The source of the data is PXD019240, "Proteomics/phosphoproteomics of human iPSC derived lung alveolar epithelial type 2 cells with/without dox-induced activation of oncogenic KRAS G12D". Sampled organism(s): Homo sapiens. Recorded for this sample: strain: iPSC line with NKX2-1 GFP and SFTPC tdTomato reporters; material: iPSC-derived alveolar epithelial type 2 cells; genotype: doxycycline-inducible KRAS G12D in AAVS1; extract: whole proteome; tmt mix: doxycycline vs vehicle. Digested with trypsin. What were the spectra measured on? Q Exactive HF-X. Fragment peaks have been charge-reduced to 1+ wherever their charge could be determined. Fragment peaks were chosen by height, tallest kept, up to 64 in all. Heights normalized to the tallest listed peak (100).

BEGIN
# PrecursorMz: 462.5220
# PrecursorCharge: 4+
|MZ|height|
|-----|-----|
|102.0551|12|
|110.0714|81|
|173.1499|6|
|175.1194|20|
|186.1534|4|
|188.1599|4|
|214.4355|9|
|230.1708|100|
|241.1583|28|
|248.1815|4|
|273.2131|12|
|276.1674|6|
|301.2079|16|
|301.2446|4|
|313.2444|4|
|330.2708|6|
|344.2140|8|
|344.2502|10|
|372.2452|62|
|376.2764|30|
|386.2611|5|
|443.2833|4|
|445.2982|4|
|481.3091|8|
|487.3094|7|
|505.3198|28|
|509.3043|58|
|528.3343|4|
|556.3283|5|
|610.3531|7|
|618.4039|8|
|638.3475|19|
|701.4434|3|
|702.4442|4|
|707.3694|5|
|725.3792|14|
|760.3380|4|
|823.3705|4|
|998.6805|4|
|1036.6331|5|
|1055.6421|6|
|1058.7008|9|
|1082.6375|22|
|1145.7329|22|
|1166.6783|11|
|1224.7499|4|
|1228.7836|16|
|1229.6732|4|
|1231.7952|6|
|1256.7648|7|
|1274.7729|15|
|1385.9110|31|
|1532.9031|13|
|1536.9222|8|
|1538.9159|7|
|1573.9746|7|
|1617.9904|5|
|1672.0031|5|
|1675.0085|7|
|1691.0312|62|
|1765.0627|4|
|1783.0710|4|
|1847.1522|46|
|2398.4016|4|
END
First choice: (+229.16)-AAHESK(+229.16)M(+15.99)IEK(+229.16) (firm, 99%)
Chemical formula: C72[13C]12H142N17[15N]3O23S | Monoisotopic mass: 1846.0591 Da | Cleavages seen: 9 of 9 | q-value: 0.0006 | Protein match: Importin-7 (IPO7, O95373) | Position in protein: 1004-1013 | Organism: Homo sapiens | Precursor neutral mass: 1846.059 Da | Stretches of unproven order: none
Matched peaks: 102.0551 = Imm-E; 110.0714 = Imm-H; 230.1708 = tag ion; 273.2131 = a1; 301.2079 = b1; 344.2502 = a2; 372.2452 = b2; 376.2764 = y1; 445.2982 = int. SK(+229.16); 481.3091 = a3; 487.3094 = y2-H2O; 505.3198 = y2; 509.3043 = b3; 610.3531 = a4; 618.4039 = y3; 638.3475 = b4; 701.4434 = y4-CH4SO; 707.3694 = b5-H2O; 725.3792 = b5; 1058.7008 = y5-CH4SO; 1082.6375 = b6; 1145.7329 = y6-CH4SO; 1229.6732 = b7; 1274.7729 = y7-CH4SO